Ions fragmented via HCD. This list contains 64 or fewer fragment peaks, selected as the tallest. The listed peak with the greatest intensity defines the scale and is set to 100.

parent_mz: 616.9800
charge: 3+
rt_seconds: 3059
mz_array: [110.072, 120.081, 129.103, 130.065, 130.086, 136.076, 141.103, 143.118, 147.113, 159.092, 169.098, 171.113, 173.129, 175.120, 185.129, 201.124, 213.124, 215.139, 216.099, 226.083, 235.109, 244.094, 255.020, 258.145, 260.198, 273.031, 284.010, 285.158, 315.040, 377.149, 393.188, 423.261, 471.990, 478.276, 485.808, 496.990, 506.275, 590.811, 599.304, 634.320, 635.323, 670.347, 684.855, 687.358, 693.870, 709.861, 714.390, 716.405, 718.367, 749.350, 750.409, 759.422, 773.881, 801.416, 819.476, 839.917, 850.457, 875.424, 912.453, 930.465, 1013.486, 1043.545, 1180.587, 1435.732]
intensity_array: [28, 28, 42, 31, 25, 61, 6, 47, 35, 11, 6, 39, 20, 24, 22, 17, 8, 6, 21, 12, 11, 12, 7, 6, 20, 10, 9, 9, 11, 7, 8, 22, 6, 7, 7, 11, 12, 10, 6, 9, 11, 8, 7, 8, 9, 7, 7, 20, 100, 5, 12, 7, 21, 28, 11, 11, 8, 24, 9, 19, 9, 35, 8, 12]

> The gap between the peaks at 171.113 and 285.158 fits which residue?
The gap equals 114.045 and corresponds to asparagine (N), which has a residue mass of 114.043.

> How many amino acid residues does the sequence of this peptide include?
17 amino acid residues.

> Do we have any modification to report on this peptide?
The answer is no.

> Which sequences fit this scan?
{"VANEPASHLESAGYYLK": 0.99}

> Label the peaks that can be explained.
y1 (147.11), y2 (260.20), y3 (423.26), y6 (714.39), y7 (801.42), y8 (930.47), y9 (1043.55), y10 (1180.59), y10^2+ (590.81), y11^2+ (634.32), y13 (1435.73), y13^2+ (718.37), y15^2+ (839.92), y16^2+ (875.42), b2 (171.11), b3 (285.16), y1-H2O (129.10), y1-NH3 (130.09), y8-H2O (912.45), y13-NH3^2+ (709.86), y14-H2O^2+ (773.88), a2 (143.12), int. PA-CO (141.10), int. PA (169.10), int. SAG (216.10), int. NE-H2O (226.08), int. NE (244.09), int. PASH (393.19), int. PASHL (506.28), immonium H (110.07), immonium Y (136.08)

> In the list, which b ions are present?
b2 and b3.